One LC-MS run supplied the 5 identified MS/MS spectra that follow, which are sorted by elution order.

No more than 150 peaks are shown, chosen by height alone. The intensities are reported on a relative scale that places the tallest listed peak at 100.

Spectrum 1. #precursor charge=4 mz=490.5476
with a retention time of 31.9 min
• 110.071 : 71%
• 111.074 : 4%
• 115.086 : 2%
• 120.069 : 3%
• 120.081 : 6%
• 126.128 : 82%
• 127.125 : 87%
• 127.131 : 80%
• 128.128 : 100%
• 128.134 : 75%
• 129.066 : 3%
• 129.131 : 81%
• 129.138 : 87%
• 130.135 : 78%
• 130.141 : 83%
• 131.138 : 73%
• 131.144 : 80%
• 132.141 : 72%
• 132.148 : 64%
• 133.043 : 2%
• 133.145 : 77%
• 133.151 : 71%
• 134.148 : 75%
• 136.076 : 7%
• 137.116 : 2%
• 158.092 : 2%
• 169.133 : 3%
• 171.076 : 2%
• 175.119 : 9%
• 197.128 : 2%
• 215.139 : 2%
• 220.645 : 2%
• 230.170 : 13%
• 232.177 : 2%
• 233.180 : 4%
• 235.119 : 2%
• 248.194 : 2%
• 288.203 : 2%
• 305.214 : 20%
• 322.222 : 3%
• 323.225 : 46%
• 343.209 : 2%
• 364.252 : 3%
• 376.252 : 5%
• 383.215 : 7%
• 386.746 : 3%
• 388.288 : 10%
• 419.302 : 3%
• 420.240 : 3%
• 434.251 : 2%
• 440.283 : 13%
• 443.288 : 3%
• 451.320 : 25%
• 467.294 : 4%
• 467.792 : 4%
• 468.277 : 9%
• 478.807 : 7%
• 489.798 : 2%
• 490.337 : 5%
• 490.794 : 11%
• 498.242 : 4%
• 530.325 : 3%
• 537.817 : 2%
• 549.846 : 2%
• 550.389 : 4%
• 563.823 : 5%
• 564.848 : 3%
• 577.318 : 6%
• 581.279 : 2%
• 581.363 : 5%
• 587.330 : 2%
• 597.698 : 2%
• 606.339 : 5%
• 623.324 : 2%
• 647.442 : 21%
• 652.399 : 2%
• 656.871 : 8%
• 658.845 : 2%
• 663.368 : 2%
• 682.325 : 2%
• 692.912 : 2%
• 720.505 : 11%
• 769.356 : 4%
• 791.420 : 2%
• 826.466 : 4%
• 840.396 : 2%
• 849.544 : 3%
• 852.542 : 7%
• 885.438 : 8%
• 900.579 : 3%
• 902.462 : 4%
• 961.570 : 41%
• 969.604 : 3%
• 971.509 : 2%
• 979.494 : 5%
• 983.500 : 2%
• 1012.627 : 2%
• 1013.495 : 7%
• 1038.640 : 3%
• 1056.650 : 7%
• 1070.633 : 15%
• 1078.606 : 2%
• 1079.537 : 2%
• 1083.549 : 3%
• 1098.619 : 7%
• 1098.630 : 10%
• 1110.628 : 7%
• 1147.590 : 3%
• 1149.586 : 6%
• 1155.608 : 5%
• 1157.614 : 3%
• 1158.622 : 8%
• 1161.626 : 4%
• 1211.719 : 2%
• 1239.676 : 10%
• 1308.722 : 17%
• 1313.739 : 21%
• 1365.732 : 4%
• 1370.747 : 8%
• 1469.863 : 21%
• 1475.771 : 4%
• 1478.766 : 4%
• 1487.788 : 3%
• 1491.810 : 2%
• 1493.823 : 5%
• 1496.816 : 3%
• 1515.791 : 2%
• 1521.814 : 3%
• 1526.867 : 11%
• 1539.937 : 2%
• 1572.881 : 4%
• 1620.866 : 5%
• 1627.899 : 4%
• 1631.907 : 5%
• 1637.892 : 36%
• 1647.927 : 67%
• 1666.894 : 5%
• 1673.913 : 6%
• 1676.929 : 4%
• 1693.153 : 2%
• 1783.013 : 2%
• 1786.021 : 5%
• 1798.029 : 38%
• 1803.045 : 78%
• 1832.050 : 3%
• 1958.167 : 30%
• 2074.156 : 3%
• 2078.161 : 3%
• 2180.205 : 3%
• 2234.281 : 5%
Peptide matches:
1. (tmtpro)-DK(tmtpro)EEEIRK(tmtpro) (prob. 90%)
Calculated mass: 1958.1618 Da; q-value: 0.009
Peak annotations: 451.320 is y1+, 720.505 is y3+, 849.544 is y4+, 1539.937 is y7+, 420.240 is b1+, 852.542 is b2+, 1110.628 is b4+, 1239.676 is b5+, 961.570 is y5-NH3+, 305.214 is intact tag, 126.128 is reporter, 127.125 is reporter, 127.131 is reporter, 128.128 is reporter, 128.134 is reporter, 129.131 is reporter, 129.138 is reporter, 130.135 is reporter, 130.141 is reporter, 131.138 is reporter, 131.144 is reporter, 132.141 is reporter, 132.148 is reporter, 133.145 is reporter, 133.151 is reporter, 134.148 is reporter

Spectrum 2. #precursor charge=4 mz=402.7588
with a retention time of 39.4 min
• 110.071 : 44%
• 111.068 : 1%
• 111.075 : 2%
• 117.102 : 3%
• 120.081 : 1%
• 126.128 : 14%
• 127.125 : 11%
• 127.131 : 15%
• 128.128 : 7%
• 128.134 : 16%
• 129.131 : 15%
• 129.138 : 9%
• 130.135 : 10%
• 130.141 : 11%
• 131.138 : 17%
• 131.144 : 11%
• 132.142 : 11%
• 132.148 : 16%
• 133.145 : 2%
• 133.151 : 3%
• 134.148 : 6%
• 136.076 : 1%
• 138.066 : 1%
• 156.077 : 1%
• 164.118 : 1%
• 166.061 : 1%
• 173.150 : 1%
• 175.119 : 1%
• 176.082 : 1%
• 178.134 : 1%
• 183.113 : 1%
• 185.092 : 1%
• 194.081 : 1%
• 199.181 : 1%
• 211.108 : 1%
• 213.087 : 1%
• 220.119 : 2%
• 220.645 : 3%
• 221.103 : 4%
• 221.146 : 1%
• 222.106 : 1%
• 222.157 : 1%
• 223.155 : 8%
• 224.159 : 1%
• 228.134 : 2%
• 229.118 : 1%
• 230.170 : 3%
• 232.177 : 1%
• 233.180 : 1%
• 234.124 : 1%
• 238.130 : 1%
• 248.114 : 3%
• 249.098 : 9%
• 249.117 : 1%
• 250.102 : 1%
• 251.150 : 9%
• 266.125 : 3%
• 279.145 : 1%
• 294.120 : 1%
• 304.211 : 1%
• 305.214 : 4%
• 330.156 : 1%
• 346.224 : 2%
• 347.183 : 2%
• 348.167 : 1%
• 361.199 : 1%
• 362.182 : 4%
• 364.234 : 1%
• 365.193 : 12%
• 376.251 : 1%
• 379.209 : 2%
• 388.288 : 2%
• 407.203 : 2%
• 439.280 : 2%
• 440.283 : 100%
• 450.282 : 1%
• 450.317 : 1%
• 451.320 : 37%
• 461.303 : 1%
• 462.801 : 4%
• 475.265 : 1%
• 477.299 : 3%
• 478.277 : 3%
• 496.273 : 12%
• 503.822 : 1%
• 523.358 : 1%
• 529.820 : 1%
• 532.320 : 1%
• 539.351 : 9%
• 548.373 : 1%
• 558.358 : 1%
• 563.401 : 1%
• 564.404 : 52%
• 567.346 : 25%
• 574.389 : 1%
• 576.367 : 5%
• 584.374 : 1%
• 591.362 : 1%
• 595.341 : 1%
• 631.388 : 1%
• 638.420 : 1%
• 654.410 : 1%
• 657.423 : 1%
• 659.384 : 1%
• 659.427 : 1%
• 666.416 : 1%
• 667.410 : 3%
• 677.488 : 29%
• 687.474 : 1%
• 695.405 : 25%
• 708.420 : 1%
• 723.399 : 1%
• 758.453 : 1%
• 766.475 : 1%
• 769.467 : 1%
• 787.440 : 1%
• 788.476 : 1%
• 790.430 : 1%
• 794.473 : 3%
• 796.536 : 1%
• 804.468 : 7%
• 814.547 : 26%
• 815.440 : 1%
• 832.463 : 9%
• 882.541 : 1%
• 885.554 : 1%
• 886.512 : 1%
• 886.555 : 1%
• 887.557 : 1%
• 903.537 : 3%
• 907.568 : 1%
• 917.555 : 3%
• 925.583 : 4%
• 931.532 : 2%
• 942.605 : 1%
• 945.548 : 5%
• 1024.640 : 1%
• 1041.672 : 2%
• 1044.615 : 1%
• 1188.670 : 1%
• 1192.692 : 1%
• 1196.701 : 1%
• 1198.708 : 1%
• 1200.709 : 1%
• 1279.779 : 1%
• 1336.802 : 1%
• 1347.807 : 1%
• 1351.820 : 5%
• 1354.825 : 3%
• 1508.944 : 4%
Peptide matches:
1. (tmtpro)-VYVQHLLK(tmtpro) (prob. 99%)
Calculated mass: 1607.0056 Da; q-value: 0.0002
Peak annotations: 451.320 is y1+, 564.404 is y2+, 677.488 is y3+, 814.547 is y4+, 942.605 is y5+, 1041.672 is y6+, 567.346 is b2+, 666.416 is b3+, 794.473 is b4+, 931.532 is b5+, 1044.615 is b6+, 796.536 is y4-H2O+, 925.583 is y5-NH3+, 1024.640 is y6-NH3+, 539.351 is a2+, 638.420 is a3+, 766.475 is a4+, 903.537 is a5+, 223.155 is int HL-CO, 228.134 is int VQ, 238.130 is int QH-CO, 251.150 is int HL, 266.125 is int QH, 364.234 is int HLL, 365.193 is int VQH, 379.209 is int QHL, 478.277 is int VQHL, 110.071 is H immonium, 136.076 is Y immonium, 305.214 is intact tag, 126.128 is reporter, 127.125 is reporter, 127.131 is reporter, 128.128 is reporter, 128.134 is reporter, 129.131 is reporter, 129.138 is reporter, 130.135 is reporter, 130.141 is reporter, 131.138 is reporter, 131.144 is reporter, 132.142 is reporter, 132.148 is reporter, 133.145 is reporter, 133.151 is reporter, 134.148 is reporter, 111.075 is H immonium iso1, 224.159 is int HL-CO iso1

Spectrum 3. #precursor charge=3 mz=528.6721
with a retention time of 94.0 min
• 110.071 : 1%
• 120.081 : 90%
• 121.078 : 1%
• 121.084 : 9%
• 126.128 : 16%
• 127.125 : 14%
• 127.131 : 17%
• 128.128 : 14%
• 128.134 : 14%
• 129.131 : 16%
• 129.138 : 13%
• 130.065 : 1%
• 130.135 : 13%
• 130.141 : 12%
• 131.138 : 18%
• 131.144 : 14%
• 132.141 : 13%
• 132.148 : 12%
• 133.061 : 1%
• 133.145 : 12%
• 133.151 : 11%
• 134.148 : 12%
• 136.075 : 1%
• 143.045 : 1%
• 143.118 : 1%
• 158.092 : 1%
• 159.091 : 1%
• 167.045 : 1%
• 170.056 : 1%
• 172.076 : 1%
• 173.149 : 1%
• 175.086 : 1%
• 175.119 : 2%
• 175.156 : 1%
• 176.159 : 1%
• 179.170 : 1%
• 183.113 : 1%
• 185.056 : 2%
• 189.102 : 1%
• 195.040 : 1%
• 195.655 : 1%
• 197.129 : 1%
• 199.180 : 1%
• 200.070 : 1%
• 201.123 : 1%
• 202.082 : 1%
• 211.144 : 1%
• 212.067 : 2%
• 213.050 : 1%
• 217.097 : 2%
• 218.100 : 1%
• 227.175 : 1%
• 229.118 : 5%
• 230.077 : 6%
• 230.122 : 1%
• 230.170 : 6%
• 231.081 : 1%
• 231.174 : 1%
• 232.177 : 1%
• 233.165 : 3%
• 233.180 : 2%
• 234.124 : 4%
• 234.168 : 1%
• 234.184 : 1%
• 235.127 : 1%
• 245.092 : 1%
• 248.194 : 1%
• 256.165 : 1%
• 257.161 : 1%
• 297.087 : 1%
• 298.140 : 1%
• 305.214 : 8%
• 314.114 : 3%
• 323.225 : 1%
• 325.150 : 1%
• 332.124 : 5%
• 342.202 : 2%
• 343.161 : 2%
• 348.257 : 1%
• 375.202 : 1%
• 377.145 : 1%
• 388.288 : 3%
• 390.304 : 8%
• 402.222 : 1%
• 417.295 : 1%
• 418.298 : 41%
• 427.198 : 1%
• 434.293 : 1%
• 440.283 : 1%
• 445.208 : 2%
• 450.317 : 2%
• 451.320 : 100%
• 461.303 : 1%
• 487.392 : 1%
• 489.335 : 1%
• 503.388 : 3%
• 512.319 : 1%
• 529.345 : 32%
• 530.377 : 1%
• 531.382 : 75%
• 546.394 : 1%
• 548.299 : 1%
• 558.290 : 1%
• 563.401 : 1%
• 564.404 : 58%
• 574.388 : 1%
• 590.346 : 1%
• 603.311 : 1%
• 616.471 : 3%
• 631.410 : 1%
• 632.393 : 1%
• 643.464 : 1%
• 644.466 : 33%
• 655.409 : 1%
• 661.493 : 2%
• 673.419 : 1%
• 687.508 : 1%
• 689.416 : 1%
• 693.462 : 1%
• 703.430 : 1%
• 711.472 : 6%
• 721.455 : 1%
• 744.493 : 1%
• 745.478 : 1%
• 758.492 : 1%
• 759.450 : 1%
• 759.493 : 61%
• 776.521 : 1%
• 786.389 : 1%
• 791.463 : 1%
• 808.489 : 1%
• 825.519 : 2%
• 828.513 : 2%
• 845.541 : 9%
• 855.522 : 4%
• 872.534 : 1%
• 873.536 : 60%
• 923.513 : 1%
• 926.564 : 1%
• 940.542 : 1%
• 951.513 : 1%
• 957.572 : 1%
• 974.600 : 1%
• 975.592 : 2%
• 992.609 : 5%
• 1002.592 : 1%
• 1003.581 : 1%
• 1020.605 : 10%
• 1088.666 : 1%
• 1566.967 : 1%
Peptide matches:
1. (tmtpro)-LLLDNFLK(tmtpro) (prob. 99%)
Calculated mass: 1582.9944 Da; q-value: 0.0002
Peak annotations: 451.320 is y1+, 564.404 is y2+, 711.472 is y3+, 825.519 is y4+, 940.542 is y5+, 418.298 is b1+, 531.382 is b2+, 644.466 is b3+, 759.493 is b4+, 873.536 is b5+, 1020.605 is b6+, 434.293 is y1-NH3+, 546.394 is y2-H2O+, 693.462 is y3-H2O+, 808.489 is y4-NH3+, 923.513 is y5-NH3+, 855.522 is b5-H2O+, 1002.592 is b6-H2O+, 1003.581 is b6-NH3+, 390.304 is a1+, 503.388 is a2+, 616.471 is a3+, 845.541 is a5+, 992.609 is a6+, 199.180 is int LL-CO, 201.123 is int LD-CO, 202.082 is int DN-CO, 227.175 is int LL, 229.118 is int LD, 230.077 is int DN, 342.202 is int LLD, 343.161 is int LDN, 375.202 is int NFL, 377.145 is int DNF, 120.081 is F immonium, 305.214 is intact tag, 126.128 is reporter, 127.125 is reporter, 127.131 is reporter, 128.128 is reporter, 128.134 is reporter, 129.131 is reporter, 129.138 is reporter, 130.135 is reporter, 130.141 is reporter, 131.138 is reporter, 131.144 is reporter, 132.141 is reporter, 132.148 is reporter, 133.145 is reporter, 133.151 is reporter, 134.148 is reporter, 121.084 is F immonium iso1, 230.122 is int LD iso1, 231.081 is int DN iso1

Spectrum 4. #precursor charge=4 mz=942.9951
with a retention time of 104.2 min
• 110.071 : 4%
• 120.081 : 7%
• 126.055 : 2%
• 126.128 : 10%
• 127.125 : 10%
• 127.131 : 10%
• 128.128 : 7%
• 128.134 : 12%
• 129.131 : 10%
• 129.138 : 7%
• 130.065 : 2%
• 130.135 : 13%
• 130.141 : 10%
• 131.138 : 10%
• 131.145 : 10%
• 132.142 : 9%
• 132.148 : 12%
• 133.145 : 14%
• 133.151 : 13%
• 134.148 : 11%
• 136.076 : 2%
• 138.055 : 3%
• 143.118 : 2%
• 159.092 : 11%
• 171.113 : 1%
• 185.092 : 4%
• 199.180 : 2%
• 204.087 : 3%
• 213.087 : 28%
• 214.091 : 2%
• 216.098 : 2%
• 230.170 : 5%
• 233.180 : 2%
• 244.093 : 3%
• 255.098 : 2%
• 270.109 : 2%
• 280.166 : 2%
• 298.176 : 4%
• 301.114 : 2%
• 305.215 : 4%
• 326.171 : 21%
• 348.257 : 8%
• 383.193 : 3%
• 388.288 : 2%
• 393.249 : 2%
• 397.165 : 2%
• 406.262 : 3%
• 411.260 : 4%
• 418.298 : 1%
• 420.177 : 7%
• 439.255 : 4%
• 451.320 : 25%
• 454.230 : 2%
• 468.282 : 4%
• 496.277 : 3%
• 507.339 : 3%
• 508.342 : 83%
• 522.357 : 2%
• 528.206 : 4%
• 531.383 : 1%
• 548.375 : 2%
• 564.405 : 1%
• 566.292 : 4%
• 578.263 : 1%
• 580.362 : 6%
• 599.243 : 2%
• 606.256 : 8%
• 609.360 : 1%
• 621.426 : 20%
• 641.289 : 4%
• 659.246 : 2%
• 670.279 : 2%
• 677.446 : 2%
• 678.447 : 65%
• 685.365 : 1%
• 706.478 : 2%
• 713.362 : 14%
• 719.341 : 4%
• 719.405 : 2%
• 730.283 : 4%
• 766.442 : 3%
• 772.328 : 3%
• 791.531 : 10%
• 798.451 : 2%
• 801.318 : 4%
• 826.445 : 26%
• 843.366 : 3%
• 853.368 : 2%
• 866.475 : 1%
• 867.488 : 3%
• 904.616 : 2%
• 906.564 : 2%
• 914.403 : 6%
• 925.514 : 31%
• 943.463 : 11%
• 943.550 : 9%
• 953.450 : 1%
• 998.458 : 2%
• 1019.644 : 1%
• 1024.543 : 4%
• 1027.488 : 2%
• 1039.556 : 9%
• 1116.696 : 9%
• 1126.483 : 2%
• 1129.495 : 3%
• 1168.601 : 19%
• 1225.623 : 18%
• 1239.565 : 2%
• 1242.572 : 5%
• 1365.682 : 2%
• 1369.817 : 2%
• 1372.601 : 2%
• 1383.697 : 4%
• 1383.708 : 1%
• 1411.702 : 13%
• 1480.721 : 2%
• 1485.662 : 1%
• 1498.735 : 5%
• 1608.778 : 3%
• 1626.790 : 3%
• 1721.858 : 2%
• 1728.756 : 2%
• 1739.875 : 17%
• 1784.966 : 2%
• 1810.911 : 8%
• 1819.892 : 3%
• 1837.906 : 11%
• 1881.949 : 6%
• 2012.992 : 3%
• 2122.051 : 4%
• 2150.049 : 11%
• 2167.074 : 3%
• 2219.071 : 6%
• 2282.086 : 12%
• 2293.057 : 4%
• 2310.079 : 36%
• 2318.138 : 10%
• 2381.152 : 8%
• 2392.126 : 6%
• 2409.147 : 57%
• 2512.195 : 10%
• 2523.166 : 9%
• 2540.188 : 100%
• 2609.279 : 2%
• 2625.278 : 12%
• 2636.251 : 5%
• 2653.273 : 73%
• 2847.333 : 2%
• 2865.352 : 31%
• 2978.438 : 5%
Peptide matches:
1. (tmtpro)-TC(cam)FLVNEGWSQLAAMHC(cam)VMLPDLLGLGK(tmtpro) (prob. 99%)
Calculated mass: 3767.9521 Da; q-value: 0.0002
Peak annotations: 451.320 is y1+, 508.342 is y2+, 621.426 is y3+, 678.447 is y4+, 791.531 is y5+, 904.616 is y6+, 1019.644 is y7+, 1116.696 is y8+, 406.262 is b1+, 566.292 is b2+, 713.362 is b3+, 826.445 is b4+, 925.514 is b5+, 1039.556 is b6+, 1168.601 is b7+, 1225.623 is b8+, 1411.702 is b9+, 1498.735 is b10+, 1626.790 is b11+, 1739.875 is b12+, 1810.911 is b13+, 1881.949 is b14+, 2012.992 is b15+, 2150.049 is b16+, 2310.079 is b17+, 2409.147 is b18+, 2540.188 is b19+, 2653.273 is b20+, 2865.352 is b22+, 2978.438 is b23+, 1480.721 is b10-H2O+, 1608.778 is b11-H2O+, 1721.858 is b12-H2O+, 2293.057 is b17-NH3+, 2392.126 is b18-NH3+, 2523.166 is b19-NH3+, 2636.251 is b20-NH3+, 2847.333 is b22-H2O+, 685.365 is a3+, 798.451 is a4+, 1383.708 is a9+, 2122.051 is a16+, 2282.086 is a17+, 2381.152 is a18+, 2512.195 is a19+, 2625.278 is a20+, 143.118 is int LG-CO, 171.113 is int LG, 185.092 is int PD-CO, 213.087 is int PD, 216.098 is int SQ, 244.093 is int NE, 301.114 is int NEG, 326.171 is int LPD, 397.165 is int HC(cam)V, 439.255 is int LPDL, 496.277 is int PDLLG, 528.206 is int MHC(cam)V, 609.360 is int PDLLGL, 110.071 is H immonium, 120.081 is F immonium, 159.092 is W immonium, 305.215 is intact tag, 126.128 is reporter, 127.125 is reporter, 127.131 is reporter, 128.128 is reporter, 128.134 is reporter, 129.131 is reporter, 129.138 is reporter, 130.135 is reporter, 130.141 is reporter, 131.138 is reporter, 131.145 is reporter, 132.142 is reporter, 132.148 is reporter, 133.145 is reporter, 133.151 is reporter, 134.148 is reporter, 214.091 is int PD iso1

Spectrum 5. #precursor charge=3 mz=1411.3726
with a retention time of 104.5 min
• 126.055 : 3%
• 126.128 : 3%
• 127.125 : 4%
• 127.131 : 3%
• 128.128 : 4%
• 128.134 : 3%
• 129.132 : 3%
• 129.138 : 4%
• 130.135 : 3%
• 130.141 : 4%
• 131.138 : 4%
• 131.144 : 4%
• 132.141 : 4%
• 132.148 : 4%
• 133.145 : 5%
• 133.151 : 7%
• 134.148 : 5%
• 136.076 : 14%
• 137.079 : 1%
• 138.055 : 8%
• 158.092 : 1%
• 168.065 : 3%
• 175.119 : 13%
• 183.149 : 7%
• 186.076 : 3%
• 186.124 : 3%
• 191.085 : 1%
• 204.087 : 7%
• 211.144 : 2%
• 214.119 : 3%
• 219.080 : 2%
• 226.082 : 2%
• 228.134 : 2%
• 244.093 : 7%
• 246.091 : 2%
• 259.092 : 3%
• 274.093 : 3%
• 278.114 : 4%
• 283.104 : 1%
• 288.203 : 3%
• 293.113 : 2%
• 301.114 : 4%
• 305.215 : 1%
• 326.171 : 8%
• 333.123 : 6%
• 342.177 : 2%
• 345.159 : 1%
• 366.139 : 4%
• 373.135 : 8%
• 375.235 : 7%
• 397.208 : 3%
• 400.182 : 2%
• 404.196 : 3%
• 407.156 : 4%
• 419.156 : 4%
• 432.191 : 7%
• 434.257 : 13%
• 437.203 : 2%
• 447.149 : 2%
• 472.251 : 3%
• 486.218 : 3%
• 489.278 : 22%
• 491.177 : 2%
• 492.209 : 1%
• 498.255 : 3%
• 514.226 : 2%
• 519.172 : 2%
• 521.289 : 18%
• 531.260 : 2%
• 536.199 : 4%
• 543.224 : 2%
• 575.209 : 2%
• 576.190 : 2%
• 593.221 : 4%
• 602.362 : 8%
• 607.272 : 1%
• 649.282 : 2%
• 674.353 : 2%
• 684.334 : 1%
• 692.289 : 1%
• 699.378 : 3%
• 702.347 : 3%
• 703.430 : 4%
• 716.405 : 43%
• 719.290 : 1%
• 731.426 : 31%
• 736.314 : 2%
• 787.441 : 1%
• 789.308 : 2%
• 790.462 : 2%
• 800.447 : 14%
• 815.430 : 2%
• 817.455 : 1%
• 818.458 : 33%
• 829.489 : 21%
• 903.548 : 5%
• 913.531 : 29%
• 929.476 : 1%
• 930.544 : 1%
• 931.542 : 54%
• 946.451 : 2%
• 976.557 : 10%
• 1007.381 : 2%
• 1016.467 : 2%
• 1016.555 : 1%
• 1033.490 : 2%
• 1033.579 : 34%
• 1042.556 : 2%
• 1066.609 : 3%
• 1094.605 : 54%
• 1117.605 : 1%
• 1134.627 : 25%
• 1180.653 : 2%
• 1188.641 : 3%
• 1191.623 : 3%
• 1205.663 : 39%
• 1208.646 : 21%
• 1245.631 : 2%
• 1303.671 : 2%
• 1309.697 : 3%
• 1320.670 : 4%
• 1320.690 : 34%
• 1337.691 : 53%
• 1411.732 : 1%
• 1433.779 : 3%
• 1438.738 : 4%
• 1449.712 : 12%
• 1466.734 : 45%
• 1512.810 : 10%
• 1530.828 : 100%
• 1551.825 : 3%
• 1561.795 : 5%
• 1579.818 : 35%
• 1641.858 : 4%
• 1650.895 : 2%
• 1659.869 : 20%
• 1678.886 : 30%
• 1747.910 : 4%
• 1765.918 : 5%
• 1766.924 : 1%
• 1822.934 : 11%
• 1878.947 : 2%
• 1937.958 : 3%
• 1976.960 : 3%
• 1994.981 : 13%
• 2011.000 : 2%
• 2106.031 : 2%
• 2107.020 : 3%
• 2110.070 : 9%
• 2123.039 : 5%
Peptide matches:
1. (tmtpro)-ESPLSLYNEELVSMNVQGDYEPIDATGFININSLR (prob. 99%)
Calculated mass: 4231.0956 Da; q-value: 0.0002
Peak annotations: 175.119 is y1+, 288.203 is y2+, 375.235 is y3+, 489.278 is y4+, 602.362 is y5+, 716.405 is y6+, 829.489 is y7+, 976.557 is y8+, 1033.579 is y9+, 1134.627 is y10+, 1205.663 is y11+, 1320.690 is y12+, 1433.779 is y13+, 1530.828 is y14+, 1659.869 is y15+, 1822.934 is y16+, 1937.958 is y17+, 1994.981 is y18+, 2123.039 is y19+, 434.257 is b1+, 521.289 is b2+, 731.426 is b4+, 818.458 is b5+, 931.542 is b6+, 1094.605 is b7+, 1208.646 is b8+, 1337.691 is b9+, 1466.734 is b10+, 1579.818 is b11+, 1678.886 is b12+, 1765.918 is b13+, 2011.000 is b15+, 2110.070 is b16+, 158.092 is y1-NH3+, 472.251 is y4-NH3+, 699.378 is y6-NH3+, 1016.555 is y9-NH3+, 1117.605 is y10-NH3+, 1188.641 is y11-NH3+, 1303.671 is y12-NH3+, 1512.810 is y14-H2O+, 1641.858 is y15-H2O+, 1976.960 is y18-H2O+, 2106.031 is y19-NH3+, 800.447 is b5-H2O+, 913.531 is b6-H2O+, 1191.623 is b8-NH3+, 1320.670 is b9-NH3+, 1449.712 is b10-NH3+, 1561.795 is b11-H2O+, 1747.910 is b13-H2O+, 1878.947 is b14-H2O+, 703.430 is a4+, 790.462 is a5+, 903.548 is a6+, 1066.609 is a7+, 1180.653 is a8+, 1309.697 is a9+, 1438.738 is a10+, 1551.825 is a11+, 1650.895 is a12+, 183.149 is int PL-CO, 186.124 is int NV-CO, 191.085 is int SM-CO, 211.144 is int PL, 214.119 is int NV, 219.080 is int SM, 226.082 is int NE-H2O, 228.134 is int VQ, 244.093 is int NE, 246.091 is int MN, 259.092 is int EE, 278.114 is int YN, 293.113 is int YE, 301.114 is int QGD, 326.171 is int PID, 333.123 is int SMN, 342.177 is int NVQ, 345.159 is int MNV, 373.135 is int NEE, 397.208 is int PIDA, 400.182 is int VQGD, 407.156 is int YNE, 432.191 is int VSMN, 486.218 is int NEEL, 498.255 is int PIDAT, 536.199 is int YNEE, 136.076 is Y immonium, 305.215 is intact tag, 126.128 is reporter, 127.125 is reporter, 127.131 is reporter, 128.128 is reporter, 128.134 is reporter, 129.132 is reporter, 129.138 is reporter, 130.135 is reporter, 130.141 is reporter, 131.138 is reporter, 131.144 is reporter, 132.141 is reporter, 132.148 is reporter, 133.145 is reporter, 133.151 is reporter, 134.148 is reporter, 137.079 is Y immonium iso1, 1766.924 is b13+ iso1, 2107.020 is y19-NH3+ iso1

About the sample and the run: Sampled organism(s): Rattus norvegicus. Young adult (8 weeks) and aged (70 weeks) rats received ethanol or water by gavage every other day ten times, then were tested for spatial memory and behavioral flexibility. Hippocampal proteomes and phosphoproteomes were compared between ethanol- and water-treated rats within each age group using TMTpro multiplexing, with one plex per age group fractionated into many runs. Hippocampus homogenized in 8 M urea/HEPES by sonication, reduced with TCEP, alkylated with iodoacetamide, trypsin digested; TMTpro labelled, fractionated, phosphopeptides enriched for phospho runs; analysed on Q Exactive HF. Sample details: material: hippocampus; time: young adult (8 weeks old at start); tmt mix: ethanol gavage and water gavage rats; fraction: 22. Enzyme: trypsin. The data come from Q Exactive HF.